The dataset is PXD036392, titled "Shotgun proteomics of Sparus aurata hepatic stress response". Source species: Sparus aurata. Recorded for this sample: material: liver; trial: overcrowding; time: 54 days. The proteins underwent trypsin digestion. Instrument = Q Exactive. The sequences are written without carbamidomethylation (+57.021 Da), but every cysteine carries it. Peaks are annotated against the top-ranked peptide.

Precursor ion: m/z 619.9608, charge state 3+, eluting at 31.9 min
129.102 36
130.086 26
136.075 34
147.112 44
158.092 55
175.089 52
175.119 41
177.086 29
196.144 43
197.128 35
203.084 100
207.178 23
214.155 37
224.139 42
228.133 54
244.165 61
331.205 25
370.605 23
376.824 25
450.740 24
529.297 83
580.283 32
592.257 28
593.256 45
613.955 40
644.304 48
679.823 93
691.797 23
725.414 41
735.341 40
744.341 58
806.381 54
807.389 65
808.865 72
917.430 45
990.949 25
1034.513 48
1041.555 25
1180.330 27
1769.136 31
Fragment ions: {"158.092": "y1-NH3", "175.119": "y1", "214.155": "a2", "224.139": "b2-H2O", "450.740": "y8^2", "613.955": "prec-H2O^3", "644.304": "y11^2", "679.823": "y12^2", "735.341": "y13-H2O^2", "744.341": "y13^2", "808.865": "y14^2"}
ID: QLEEAEEEAQRANANR
Match confidence: 90%
Lower-ranked matches: none
Theoretical neutral mass: 1856.8613 Da; Error: -0.4 ppm; Protein match: Myosin-9 (MYH9, A0A671YF00); Taxon: Sparus aurata; Residues the ladder does not order: Q1-L2, A9-N15